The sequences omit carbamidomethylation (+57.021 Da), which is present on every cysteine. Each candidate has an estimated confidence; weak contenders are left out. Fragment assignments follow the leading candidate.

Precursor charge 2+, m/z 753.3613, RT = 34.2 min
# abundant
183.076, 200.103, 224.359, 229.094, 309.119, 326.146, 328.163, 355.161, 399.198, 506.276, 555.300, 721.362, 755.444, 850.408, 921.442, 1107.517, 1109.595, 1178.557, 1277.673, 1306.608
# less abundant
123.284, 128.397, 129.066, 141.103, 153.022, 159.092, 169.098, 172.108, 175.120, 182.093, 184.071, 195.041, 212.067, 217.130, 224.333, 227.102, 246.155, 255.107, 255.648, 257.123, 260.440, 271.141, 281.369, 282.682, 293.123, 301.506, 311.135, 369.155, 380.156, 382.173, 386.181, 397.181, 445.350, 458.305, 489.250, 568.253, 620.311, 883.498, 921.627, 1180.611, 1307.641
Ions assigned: 159.092 -> W immonium; 172.108 -> a2; 175.120 -> y1; 182.093 -> b2-H2O; 183.076 -> b2-NH3; 200.103 -> b2; 246.155 -> y2; 257.123 -> internal-QQ; 311.135 -> b3-NH3; 328.163 -> b3; 382.173 -> b4-NH3; 386.181 -> internal-QAW; 399.198 -> b4; 489.250 -> y4-NH3; 506.276 -> y4; 568.253 -> b5-NH3; 620.311 -> y5; 721.362 -> y6; 850.408 -> y7; 921.442 -> y8; 1107.517 -> y9; 1178.557 -> y10; 1306.608 -> y11
Match: AQQAWAETNPYAR
Estimated probability: 0.99
Error: +1.4 ppm | Matched intensity: 52% | Bond coverage: 10 of 12
Apparently also in the isolation window: NNPAPEQPAELVAR/2 at m/z 753.39, with 229.094 -> b2; 326.146 -> b3; 397.181 -> b4; 458.305 -> y4; 755.444 -> y7; 883.498 -> y8; 1109.595 -> y10

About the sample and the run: The sample was prepared from Streptomyces peucetius subsp. caesius. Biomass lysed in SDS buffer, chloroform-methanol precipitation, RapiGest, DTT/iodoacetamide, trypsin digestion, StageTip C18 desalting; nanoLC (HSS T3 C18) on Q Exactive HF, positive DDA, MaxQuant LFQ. Protease for the digest: trypsin. Tandem mass spectra were obtained on Q Exactive HF by means of HCD fragmentation.